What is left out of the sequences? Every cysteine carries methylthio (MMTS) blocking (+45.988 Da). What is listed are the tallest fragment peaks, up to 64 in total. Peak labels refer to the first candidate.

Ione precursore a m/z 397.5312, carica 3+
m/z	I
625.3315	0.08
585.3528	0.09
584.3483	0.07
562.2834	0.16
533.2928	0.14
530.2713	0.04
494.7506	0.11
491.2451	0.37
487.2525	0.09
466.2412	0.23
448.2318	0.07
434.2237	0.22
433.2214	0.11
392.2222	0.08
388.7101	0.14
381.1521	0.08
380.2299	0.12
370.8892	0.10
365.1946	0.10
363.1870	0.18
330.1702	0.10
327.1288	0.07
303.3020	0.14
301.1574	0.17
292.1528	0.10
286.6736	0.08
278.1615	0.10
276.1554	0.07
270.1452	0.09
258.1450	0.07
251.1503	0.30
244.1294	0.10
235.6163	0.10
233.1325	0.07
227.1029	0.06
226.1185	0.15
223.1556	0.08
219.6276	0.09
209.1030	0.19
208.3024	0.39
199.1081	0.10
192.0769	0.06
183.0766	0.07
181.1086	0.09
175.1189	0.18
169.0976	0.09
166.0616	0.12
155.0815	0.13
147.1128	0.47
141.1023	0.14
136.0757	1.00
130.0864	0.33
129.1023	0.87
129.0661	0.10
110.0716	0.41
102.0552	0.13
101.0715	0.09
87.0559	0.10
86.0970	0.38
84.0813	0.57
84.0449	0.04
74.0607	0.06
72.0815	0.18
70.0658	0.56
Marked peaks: 147.1128 -> y_1 +K | 74.0607 -> y_1++ | 276.1554 -> y_2 +E | 363.1870 -> y_3 +S | 434.2237 -> y_4 +A | 491.2451 -> y_5 +G | 562.2834 -> y_6 +A | 251.1503 -> b_2 +LH | 365.1946 -> b_3 +N | 466.2412 -> b_4 +T | 129.1023 -> y_1-H2O | 130.0864 -> y_1-NH3 | 258.1450 -> y_2-H2O | 209.1030 -> y_4-NH3++ | 448.2318 -> b_4-H2O | 223.1556 -> a_2 | 101.0715 -> int AG-CO | 129.0661 -> int AG | 84.0449 -> E-H2O immonium | 84.0813 -> K-NH3 immonium | 86.0970 -> L/I immonium | 87.0559 -> N immonium | 102.0552 -> E immonium | 110.0716 -> H immonium | 136.0757 -> Y immonium
Matches: {"LHNTYAGASEK": "99%"}
Modified residues: none; Calculated monoisotopic mass: 1189.5728 Da; Matched intensity: 58%; Bonds covered: 9 of 10; Protein: Tyrosine-protein phosphatase non-receptor type 13 (Ptpn13, Q64512); Location: 743-753; Taxon: Mus musculus

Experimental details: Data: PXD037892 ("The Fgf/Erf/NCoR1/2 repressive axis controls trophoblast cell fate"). The sample originates from Mus musculus. Sample details: strain: TSGFP trophoblast stem cell line; material: trophoblast stem cells; genotype: Tbl1x-3xFlag overexpression; treatment: PD0325901; dose: 3 µM; extract: anti-FLAG co-immunoprecipitation of nuclear extract, on-bead digest; method: Q Exactive HF. Enzymatic digestion was performed using trypsin. Ions fragmented via HCD.